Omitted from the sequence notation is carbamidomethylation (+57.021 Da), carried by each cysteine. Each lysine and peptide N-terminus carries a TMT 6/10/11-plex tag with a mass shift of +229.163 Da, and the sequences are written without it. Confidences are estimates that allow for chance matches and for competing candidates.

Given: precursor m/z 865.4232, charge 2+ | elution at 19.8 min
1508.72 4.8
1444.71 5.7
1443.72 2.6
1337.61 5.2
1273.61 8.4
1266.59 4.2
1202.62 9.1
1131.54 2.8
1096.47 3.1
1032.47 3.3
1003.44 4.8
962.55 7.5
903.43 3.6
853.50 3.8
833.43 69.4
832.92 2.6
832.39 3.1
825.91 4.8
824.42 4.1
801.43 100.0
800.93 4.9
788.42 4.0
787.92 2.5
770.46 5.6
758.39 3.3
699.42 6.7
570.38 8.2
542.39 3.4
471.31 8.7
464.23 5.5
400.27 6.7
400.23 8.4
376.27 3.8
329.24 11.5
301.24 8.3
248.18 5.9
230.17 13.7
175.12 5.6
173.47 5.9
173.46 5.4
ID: VAAVEAM[+15.9949]YADM[+15.9949]AAR (99%)
Mods: oxidation on M7 and oxidation on M11 | Elemental formula: C70[13C]4H121N18[15N]O24S2 | Calculated monoisotopic mass: 1728.8378 Da | Precursor mass error: -3.4 ppm | Share of listed intensity explained: 48% | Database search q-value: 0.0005 | Species: Chaetomium thermophilum
Annotation: 833.43: prec-CH4SO 2+ | 230.17: whole tag | 329.24: b1 | 1202.62: b10-CH4SO | 471.31: b3 | 400.23: y4-CH4SO | 301.24: a1 | 570.38: b4 | 699.42: b5 | 400.27: b2 | 175.12: y1 | 770.46: b6 | 464.23: y4 | 1337.61: y13-CH4SO | 853.50: b7-CH4SO | 542.39: a4 | 1096.47: y10-CH4SO

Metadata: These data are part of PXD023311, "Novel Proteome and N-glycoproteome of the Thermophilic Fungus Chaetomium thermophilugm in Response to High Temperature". Source species: Thermochaetoides thermophila. Sample details: strain: CGMCC 3.17990; material: mycelium; medium: CCM medium; time: 3 days growth; temperature: 30, 50 and 55 °C mixed in one TMT set; fraction: 11. enzyme=trypsin. Precursors were fragmented using HCD; instrument: Q Exactive Plus.